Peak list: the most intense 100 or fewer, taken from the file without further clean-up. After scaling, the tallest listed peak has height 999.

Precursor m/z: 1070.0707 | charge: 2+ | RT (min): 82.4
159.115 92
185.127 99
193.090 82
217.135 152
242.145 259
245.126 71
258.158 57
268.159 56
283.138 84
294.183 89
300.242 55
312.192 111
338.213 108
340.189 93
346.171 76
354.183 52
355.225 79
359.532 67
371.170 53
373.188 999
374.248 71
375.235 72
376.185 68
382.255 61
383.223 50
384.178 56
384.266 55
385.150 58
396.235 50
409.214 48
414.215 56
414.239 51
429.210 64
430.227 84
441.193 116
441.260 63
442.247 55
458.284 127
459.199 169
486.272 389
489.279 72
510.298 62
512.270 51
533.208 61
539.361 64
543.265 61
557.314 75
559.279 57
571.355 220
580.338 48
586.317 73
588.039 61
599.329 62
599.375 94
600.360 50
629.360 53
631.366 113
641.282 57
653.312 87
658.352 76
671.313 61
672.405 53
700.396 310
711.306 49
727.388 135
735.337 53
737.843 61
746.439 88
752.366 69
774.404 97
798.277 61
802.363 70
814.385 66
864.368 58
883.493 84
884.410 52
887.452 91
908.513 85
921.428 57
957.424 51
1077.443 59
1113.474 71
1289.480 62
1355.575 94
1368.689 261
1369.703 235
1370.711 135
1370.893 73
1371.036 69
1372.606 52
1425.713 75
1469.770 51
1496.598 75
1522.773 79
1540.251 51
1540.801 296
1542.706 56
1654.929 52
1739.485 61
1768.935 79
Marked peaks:
ion	m/z
y3	375.235
y5	571.355
y6	700.396
y13	1368.689
y14	1469.770
y15	1540.801
b2	245.126
b3	373.188
b4	486.272
y15-H2O	1522.773
a2	217.135
internal DEPV	441.193
y13 isotope	1369.703
y13 2nd isotope	1370.711
Peptide call: MLQLIATPSNALADEPVSIR
Match probability: 0.90
Calculated monoisotopic mass: 2138.1405 Da
Mass error: -6.4 ppm
Intensity explained: 35%
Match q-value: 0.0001
Order not shown by the fragments: M1-L2, P8-D14, P16-V17, S18-R20

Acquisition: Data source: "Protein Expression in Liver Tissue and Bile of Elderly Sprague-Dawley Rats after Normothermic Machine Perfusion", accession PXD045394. Species: Rattus norvegicus. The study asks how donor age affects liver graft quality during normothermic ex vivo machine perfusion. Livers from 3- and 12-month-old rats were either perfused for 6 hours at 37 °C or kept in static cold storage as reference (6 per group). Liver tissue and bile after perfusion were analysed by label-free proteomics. Liver tissue homogenized and lyophilized; bile after 6 h perfusion; FASP digestion and desalting; nanoHPLC (UltiMate 3000) coupled to ESI-QTOF Impact II; ProteinScape label-free quantification, emPAI for bile. Recorded for this sample: strain: Sprague-Dawley; material: liver tissue. Proteolysis: trypsin. Instrument for these spectra: impact II.